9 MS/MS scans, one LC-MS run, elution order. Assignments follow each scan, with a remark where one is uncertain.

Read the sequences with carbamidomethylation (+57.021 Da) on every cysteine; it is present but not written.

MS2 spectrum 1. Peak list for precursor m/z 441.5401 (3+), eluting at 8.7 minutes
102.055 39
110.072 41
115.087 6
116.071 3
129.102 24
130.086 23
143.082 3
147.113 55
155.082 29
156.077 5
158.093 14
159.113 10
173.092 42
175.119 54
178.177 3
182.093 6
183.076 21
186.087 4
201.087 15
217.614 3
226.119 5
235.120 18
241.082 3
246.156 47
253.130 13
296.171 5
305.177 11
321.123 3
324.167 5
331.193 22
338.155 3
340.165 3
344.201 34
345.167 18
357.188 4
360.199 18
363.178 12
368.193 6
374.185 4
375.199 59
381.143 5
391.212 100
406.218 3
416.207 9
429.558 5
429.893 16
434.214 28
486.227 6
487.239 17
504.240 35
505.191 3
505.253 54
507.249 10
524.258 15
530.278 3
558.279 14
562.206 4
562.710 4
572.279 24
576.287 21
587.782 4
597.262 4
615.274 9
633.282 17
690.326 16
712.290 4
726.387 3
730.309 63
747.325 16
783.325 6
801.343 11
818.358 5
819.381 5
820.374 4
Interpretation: no reliable match

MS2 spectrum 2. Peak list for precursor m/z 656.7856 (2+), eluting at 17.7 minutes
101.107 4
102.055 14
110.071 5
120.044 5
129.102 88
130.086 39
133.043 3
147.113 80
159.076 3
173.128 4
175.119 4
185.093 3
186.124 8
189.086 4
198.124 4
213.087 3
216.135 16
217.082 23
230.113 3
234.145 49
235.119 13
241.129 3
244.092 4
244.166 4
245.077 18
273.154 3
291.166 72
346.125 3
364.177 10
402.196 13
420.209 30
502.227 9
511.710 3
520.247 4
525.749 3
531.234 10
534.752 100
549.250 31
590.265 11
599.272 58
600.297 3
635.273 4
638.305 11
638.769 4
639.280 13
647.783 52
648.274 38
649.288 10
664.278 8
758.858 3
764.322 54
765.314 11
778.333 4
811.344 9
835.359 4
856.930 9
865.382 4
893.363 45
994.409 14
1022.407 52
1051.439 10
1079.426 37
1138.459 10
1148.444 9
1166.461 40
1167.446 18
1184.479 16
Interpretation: DETRFDEEGSK
Chance of being right: 99%
Modified residues: none
Precursor error: -0.9 ppm
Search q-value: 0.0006
Assignments:
ion	m/z
immonium K	101.107
immonium E	102.055
y1-H2O	129.102
y1-NH3	130.086
y1	147.113
y2-H2O	216.135
a2	217.082
y2	234.145
b2	245.077
y3-H2O	273.154
y3	291.166
b3	346.125
y4-H2O	402.196
y4	420.209
b4	502.227
b8 2+	511.710
int TRFD	520.247
y9-H2O 2+	525.749
y9 2+	534.752
y5	549.250
y10-H2O 2+	590.265
y10 2+	599.272
precursor-H2O 2+	647.783
precursor-NH3 2+	648.274
b5	649.288
y6	664.278
b6	764.322
y7	811.344
b7	893.363
a8	994.409
b8	1022.407
a9	1051.439
b9	1079.426
a10	1138.459
b10-H2O	1148.444
b10	1166.461

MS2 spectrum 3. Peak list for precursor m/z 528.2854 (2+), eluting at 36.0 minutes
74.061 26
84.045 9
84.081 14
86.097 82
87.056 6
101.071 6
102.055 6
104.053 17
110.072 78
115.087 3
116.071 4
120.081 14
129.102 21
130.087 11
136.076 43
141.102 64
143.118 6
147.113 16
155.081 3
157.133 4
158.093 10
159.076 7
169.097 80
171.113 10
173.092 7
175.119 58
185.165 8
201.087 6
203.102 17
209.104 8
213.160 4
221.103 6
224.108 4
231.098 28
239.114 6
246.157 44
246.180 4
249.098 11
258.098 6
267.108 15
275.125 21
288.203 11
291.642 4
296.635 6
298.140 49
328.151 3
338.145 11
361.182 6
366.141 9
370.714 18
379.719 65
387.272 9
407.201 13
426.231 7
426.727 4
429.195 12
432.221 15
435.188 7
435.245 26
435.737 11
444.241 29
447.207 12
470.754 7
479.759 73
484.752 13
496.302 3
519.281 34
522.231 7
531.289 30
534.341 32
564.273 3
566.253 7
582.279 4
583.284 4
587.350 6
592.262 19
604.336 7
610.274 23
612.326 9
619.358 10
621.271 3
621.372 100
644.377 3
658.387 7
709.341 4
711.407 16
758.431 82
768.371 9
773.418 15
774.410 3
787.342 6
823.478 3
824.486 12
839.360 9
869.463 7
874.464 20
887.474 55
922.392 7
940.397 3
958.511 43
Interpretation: PAEHSFVLR
Chance of being right: 99%
Modified residues: none
Precursor error: +0.3 ppm
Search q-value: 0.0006
Assignments:
ion	m/z
immonium E-H2O	84.045
immonium L/I	86.097
immonium E	102.055
immonium H	110.072
immonium F	120.081
a2	141.102
y1-NH3	158.093
b2	169.097
int AE-CO	173.092
y1	175.119
int VL-CO	185.165
int AE	201.087
int VL	213.160
int EH-CO	239.114
int EH-H2O	249.098
int EH	267.108
y2	288.203
b3	298.140
int AEH	338.145
y6-H2O 2+	370.714
y6 2+	379.719
y3	387.272
b8-H2O 2+	432.221
y7 2+	444.241
y8-H2O 2+	470.754
y8 2+	479.759
precursor-H2O 2+	519.281
b5	522.231
y4	534.341
y5	621.372
y6	758.431
b7	768.371
y7-H2O	869.463
y7	887.474
y8	958.511

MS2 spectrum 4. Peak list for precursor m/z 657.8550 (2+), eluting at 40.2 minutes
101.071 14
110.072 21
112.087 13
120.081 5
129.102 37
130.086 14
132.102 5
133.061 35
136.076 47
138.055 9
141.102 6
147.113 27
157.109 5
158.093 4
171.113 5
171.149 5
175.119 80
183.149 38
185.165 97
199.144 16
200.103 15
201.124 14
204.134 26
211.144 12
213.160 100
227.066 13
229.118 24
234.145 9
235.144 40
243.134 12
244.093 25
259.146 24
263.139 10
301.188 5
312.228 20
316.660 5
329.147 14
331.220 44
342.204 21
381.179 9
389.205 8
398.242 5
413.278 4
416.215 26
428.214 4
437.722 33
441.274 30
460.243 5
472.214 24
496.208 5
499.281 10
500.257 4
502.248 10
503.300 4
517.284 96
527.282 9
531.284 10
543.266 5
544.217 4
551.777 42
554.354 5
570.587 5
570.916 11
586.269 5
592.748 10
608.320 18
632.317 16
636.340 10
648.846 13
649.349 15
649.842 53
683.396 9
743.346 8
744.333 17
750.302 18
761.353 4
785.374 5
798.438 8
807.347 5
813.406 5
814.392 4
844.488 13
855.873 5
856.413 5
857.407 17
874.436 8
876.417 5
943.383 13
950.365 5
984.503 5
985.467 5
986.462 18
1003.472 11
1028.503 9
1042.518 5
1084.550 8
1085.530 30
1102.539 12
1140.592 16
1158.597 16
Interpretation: unknown

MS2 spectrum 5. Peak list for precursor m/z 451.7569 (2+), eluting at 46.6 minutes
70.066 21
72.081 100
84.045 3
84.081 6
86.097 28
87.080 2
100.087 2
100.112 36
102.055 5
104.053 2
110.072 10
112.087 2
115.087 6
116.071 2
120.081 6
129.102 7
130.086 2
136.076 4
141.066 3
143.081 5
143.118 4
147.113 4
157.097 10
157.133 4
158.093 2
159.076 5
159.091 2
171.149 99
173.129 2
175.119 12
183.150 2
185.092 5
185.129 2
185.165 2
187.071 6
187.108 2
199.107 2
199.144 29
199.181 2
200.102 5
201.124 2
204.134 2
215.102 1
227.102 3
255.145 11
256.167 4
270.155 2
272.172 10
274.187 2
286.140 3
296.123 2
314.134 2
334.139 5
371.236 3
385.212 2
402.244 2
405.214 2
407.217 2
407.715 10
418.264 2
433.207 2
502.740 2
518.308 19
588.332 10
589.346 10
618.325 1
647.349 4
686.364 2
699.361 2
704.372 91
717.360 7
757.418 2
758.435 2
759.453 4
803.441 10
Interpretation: not identified

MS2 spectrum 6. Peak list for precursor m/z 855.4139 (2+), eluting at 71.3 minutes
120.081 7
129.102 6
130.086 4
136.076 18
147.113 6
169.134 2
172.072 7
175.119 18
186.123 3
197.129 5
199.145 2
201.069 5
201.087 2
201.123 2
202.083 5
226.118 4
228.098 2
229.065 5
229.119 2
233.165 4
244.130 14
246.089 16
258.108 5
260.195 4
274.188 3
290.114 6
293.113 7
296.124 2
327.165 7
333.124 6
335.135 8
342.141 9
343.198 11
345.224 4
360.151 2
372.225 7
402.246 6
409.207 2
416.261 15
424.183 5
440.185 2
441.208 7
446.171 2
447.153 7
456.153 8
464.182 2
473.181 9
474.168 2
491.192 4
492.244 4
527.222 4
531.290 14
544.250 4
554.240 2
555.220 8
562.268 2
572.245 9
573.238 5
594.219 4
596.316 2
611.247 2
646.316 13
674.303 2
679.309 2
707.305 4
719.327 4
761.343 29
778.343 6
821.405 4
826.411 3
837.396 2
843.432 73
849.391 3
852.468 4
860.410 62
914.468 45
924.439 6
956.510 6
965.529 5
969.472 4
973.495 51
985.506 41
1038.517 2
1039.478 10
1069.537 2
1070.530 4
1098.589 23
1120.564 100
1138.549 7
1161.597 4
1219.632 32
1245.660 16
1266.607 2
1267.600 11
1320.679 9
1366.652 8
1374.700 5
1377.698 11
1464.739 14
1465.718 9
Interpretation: unknown

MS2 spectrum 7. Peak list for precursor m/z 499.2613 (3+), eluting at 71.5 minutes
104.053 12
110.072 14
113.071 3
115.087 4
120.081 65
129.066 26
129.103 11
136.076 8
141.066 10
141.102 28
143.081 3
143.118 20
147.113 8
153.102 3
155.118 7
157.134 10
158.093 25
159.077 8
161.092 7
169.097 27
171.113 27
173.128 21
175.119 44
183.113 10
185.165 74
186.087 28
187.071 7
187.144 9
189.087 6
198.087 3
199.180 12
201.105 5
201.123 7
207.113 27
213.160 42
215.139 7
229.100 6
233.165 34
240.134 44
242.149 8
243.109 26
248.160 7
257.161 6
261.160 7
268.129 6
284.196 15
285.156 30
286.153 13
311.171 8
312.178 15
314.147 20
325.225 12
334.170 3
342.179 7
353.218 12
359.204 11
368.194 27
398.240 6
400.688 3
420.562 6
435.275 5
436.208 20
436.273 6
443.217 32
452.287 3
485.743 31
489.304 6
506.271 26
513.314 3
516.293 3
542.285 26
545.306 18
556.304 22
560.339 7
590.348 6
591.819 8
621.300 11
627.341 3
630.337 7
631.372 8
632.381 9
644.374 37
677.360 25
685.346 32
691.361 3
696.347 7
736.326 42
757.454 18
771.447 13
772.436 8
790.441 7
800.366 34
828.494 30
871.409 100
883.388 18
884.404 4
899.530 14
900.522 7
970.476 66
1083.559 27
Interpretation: GANAVIVADE(+14.02)VMHR
Chance of being right: 60%
Assignments:
ion	m/z
immonium M	104.053
immonium H	110.072
b2	129.066
y1-NH3	158.093
y1	175.119
b3	243.109
int AVI	284.196
int NAV	285.156
a4	286.153
y2	312.178
b4	314.147
y5-H2O 2+	334.170
int NAVI	398.240
y6 2+	400.688
y7 2+	436.208
y3	443.217
y8 2+	485.743
y4	542.285
y10 2+	591.819
y11 2+	627.341
y5	685.346
y6	800.366
y7	871.409
y8	970.476
y9	1083.559

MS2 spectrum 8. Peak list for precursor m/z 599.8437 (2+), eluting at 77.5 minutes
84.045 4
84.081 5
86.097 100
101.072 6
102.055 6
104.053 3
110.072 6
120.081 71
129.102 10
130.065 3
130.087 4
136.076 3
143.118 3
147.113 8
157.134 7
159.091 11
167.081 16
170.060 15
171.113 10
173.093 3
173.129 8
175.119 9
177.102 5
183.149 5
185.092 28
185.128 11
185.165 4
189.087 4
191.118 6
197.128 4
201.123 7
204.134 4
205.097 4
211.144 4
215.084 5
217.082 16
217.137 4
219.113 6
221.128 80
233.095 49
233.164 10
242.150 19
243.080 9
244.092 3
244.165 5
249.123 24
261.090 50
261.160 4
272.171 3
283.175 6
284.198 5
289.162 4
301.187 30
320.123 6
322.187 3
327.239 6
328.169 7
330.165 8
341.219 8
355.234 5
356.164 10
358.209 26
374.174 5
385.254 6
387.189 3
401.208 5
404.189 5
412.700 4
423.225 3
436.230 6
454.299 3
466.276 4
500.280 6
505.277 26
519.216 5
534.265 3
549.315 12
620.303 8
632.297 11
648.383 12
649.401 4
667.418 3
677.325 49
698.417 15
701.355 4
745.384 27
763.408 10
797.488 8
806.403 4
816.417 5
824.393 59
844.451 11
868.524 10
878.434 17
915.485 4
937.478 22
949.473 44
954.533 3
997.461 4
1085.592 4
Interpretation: SEIAVVVDLPR at M+1
Chance of being right: 65%
Assignments:
ion	m/z
immonium E-H2O	84.045
immonium L/I	86.097
immonium E	102.055
y1	175.119
a2	189.087
b2	217.082
y2	272.171
b3	330.165
y3	385.254
b4	401.208
b5	500.280
b7	698.417
y7	797.488
y8	868.524

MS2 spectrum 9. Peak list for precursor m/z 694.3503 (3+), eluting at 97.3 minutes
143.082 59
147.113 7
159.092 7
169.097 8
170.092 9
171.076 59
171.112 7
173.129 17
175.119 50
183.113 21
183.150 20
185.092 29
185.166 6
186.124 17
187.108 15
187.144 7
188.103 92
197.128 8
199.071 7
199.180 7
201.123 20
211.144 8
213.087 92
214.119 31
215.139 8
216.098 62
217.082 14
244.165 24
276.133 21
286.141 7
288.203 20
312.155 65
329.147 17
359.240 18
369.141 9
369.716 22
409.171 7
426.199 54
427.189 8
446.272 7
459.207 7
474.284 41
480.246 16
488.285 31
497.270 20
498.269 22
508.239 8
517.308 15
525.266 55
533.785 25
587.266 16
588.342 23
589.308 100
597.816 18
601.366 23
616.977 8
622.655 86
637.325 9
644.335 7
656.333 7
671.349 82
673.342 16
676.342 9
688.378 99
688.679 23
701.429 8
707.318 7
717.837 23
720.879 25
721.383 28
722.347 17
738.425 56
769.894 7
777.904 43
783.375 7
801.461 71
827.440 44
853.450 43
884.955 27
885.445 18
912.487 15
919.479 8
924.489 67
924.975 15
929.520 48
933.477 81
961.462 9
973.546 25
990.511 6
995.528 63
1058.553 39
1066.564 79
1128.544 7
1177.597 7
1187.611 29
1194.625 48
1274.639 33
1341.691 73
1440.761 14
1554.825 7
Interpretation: NTPDVNVFQAAADHVE(+14.02)ALR
Chance of being right: 60%
Assignments:
ion	m/z
int AA	143.082
y1	175.119
int PD-CO	185.092
int VN-CO	186.124
a2	188.103
b2-NH3	199.071
int PD	213.087
int VN	214.119
b2	216.098
int FQ	276.133
y2	288.203
int PDV	312.155
int DVN	329.147
y3	359.240
y6 2+	369.716
int PDVN	426.199
y9 2+	498.269
int PDVNV	525.266
y10 2+	533.785
y11 2+	597.816
y5	601.366
y17 3+	622.655
y18 3+	656.333
y12 2+	671.349
precursor-NH3 3+	688.679
y13 2+	720.879
y13 2+ M+1	721.383
b7-H2O	722.347
y6	738.425
y14 2+	777.904
y15 2+	827.440
y7	853.450
y16 2+	884.955
y8	924.489
y17 2+	933.477
y9	995.528
y10	1066.564
y11-NH3	1177.597
y11	1194.625
y12	1341.691
y13	1440.761

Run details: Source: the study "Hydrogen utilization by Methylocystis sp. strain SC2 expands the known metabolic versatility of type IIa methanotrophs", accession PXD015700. Taxon: Methylocystis hydrogenophila. The study tests whether the type IIa methanotroph Methylocystis sp. strain SC2 can use hydrogen together with methane to raise biomass and protein yield. Cultures were grown at different CH4/O2 ratios with or without added H2, and their proteomes were compared by label-free proteomics. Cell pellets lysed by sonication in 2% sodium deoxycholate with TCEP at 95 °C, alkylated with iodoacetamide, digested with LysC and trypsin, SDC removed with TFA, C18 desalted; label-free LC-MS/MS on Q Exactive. The sample: strain: SC2; material: cells. For digestion, trypsin was used. Instrument: Q Exactive.